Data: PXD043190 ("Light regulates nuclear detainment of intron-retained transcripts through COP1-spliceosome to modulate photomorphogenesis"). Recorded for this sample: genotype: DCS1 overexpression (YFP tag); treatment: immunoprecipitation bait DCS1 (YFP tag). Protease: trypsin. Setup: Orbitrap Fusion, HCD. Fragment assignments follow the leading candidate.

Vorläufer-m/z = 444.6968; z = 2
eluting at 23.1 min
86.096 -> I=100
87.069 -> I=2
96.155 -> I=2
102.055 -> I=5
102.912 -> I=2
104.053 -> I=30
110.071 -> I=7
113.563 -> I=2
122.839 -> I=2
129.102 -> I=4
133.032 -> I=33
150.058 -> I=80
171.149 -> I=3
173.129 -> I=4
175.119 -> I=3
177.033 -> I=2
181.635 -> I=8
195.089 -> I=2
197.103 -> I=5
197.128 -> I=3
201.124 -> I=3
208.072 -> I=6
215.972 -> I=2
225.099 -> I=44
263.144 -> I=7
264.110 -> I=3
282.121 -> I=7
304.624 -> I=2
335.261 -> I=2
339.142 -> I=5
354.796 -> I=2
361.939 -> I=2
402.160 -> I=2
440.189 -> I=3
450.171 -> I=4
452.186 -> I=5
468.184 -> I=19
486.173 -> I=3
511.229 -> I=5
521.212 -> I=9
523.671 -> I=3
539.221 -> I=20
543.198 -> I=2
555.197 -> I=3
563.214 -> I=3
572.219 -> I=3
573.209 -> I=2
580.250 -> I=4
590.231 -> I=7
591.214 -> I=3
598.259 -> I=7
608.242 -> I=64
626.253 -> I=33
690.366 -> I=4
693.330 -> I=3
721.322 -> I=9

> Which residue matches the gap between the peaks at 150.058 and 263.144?
Gap: 113.086 | Match: leucine or isoleucine (L/I) | Residue mass: 113.084

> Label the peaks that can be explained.
86.096 Imm-L/I | 102.055 Imm-E | 104.053 Imm-M | 110.071 Imm-H | 150.058 y1 | 173.129 internal-SI-CO | 195.089 internal-HG | 197.103 a2 | 201.124 internal-SI | 225.099 b2 | 263.144 y2 | 264.110 b3-H2O | 282.121 b3 | 304.624 b7-H2O++ | 339.142 b4 | 440.189 a5 | 450.171 b5-H2O | 468.184 b5 | 511.229 a6 | 521.212 b6-H2O | 539.221 b6 | 598.259 a7 | 608.242 b7-H2O | 626.253 b7 | 721.322 b8-H2O

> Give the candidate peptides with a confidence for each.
{"SHGGEASIM": 0.99}